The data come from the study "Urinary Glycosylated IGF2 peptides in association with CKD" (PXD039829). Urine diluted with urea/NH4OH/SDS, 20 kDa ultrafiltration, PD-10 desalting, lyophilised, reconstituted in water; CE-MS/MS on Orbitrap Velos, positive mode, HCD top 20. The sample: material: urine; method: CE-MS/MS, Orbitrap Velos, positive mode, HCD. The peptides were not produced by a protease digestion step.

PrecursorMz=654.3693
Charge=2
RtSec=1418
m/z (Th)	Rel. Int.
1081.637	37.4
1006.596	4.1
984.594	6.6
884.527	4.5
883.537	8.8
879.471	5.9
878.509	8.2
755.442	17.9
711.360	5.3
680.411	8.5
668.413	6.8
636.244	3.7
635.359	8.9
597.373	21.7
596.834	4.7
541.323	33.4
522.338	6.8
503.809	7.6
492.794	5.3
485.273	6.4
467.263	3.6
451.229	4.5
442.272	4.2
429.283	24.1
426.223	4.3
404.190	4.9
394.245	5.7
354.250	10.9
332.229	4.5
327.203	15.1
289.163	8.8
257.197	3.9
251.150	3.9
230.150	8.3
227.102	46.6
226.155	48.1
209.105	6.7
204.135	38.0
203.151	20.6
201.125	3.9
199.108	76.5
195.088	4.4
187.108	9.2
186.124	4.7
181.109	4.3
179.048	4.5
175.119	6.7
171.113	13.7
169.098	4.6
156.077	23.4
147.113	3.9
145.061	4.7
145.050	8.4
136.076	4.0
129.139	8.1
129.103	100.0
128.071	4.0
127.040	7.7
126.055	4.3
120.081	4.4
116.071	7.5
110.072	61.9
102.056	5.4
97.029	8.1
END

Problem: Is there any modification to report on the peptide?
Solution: No, there is none to report.

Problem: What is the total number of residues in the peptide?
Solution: Number of residues: 13.

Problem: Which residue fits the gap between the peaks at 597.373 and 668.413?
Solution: The step is 71.040; alanine (A) has residue mass 71.037 and matches it.

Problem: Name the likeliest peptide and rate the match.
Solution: PEPTKSAPAPKKG
Conf.: high, 99%

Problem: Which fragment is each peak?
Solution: E immonium = 102.056, int. AP = 169.098, y2-H2O = 186.124, y2-NH3 = 187.108, a2 = 199.108, y2 = 204.135, int. PK = 226.155, b2 = 227.102, int. TK = 230.150, int. KK = 257.197, int. PTK = 327.203, y3 = 332.229, int. PKK = 354.250, int. PAPK = 394.245, y4 = 429.283, y9²⁺ = 442.272, int. PTKSA = 485.273, y10²⁺ = 492.794, int. PAPKK = 522.338, y11²⁺ = 541.323, y12-H2O²⁺ = 596.834, y6 = 597.373, y7 = 668.413, y8 = 755.442, y9 = 883.537, y10 = 984.594, y11 = 1081.637

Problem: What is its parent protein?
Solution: Histone H2B type 1-D (H2BC5, P58876), residues 2 to 14.

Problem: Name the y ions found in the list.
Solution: y2, y3, y4, y6, y7, y8, y9, y10 and y11.

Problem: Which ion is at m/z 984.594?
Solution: The peak at m/z 984.594 is y10: the last 10 residues (TKSAPAPKKG), charge 1+.

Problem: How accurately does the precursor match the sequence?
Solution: With a calculated m/z of 654.3695, the error comes to -0.3 ppm.